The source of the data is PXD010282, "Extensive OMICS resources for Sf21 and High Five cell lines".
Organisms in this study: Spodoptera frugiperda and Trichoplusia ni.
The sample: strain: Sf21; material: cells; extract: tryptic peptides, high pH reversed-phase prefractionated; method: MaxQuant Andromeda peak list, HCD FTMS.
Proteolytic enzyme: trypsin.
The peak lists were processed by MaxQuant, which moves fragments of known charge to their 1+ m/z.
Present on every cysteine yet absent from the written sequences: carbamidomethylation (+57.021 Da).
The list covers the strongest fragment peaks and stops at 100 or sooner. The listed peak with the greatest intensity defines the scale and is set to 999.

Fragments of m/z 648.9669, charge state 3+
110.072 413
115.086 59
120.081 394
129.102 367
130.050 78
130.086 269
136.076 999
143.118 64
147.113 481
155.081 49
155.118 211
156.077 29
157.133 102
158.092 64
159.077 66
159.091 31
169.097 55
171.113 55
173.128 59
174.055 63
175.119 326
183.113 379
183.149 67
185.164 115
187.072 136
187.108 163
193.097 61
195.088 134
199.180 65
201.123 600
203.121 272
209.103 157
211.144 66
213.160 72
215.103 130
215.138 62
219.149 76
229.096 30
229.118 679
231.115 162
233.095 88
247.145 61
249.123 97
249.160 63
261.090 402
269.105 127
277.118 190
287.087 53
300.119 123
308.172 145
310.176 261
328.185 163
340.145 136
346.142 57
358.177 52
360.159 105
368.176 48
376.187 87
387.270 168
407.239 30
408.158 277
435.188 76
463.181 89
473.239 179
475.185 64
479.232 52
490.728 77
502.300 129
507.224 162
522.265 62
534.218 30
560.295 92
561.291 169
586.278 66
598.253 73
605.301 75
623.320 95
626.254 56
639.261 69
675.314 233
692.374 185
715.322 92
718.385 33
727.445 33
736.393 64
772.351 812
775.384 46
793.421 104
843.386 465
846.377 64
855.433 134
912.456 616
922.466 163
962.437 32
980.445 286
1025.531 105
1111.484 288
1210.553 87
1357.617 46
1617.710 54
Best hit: LDVMEFVMHAPSDYYK
Reliability: very high
PTMs: none
Formula: C89H129N19O26S2
Precursor mass error: -0.5 ppm
Matched intensity: 64%
Backbone bonds with an ion: 11 of 15
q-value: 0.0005
Neutral mass: 1943.879 Da
Order not shown by the fragments: L1-D2, M4-F6, P11-S12
Peak assignments: Imm-Y (136.076), y6 (772.351), b2 (229.118), a2 (201.123), y1 (147.113), y7 (843.386), Imm-H (110.072), internal ME (261.090), Imm-F (120.081), y1-H2O (129.102), y9 (1111.484), y8 (980.445), internal MEF (408.158), internal VM-CO (203.121), y1-NH3 (130.086), y2 (310.176), internal EF (277.118), y3 (473.239), b3 (328.185), internal DV-CO (187.108), internal VM (231.115), internal VMEF (507.224), internal HA (209.103), internal MHA (340.145), internal DV (215.103), internal MH (269.105), internal PSD (300.119), internal VME (360.159), internal EF-CO (249.123), internal PSDY (463.181), internal ME-CO (233.095), y10 (1210.553), internal EFV (376.187), y8(2+) (490.728), internal FV-CO (219.149), internal DVME (475.185), internal FV (247.145), internal DVM (346.142), internal AP (169.097), y13 (1617.710), internal EFV-H2O (358.177), internal VMH (368.176), b12 (1357.617), y8-H2O (962.437)